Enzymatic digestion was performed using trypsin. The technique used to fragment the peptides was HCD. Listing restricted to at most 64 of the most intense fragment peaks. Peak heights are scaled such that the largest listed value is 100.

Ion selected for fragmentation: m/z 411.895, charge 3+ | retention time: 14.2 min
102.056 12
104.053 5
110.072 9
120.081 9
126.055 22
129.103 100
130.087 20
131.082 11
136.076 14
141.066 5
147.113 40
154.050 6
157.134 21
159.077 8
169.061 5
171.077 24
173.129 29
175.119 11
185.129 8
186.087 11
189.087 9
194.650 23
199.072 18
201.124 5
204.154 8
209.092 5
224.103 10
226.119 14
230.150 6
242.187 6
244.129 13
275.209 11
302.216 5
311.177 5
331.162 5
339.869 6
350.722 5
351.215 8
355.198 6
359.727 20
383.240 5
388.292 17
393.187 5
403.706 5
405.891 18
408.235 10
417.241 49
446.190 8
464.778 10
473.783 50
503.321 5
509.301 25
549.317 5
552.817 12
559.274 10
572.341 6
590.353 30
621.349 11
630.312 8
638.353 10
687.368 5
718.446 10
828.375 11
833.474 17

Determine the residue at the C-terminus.
K = lysine.

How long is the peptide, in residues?
11 residues.

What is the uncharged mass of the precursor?
Multiplying (m/z − 1.00728) by 3 gives a neutral mass of 1232.663 Da.

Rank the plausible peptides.
- ESALDKSDLKK [firm]

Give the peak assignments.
{"a1": 102.056, "y1-H2O": 129.103, "y1-NH3": 130.087, "internal SA-CO": 131.082, "internal SA-H2O": 141.066, "y1": 147.113, "internal AL-CO": 157.134, "internal SA": 159.077, "internal AL": 185.129, "a2": 189.087, "y3++": 194.650, "b2-H2O": 199.072, "internal LK": 242.187, "internal DK": 244.129, "y2": 275.209, "internal DKS": 331.162, "y9+++": 339.869, "y6-H2O++": 350.722, "y6-NH3++": 351.215, "y6++": 359.727, "y3": 388.292, "precursor-H2O+++": 405.891, "y7-H2O++": 408.235, "y7++": 417.241, "internal DKSD": 446.190, "y8-H2O++": 464.778, "y8++": 473.783, "y4": 503.321, "y9++": 509.301, "y10++": 552.817, "y5-H2O": 572.341, "y5": 590.353, "y6": 718.446, "b8-H2O": 828.375, "y7": 833.474}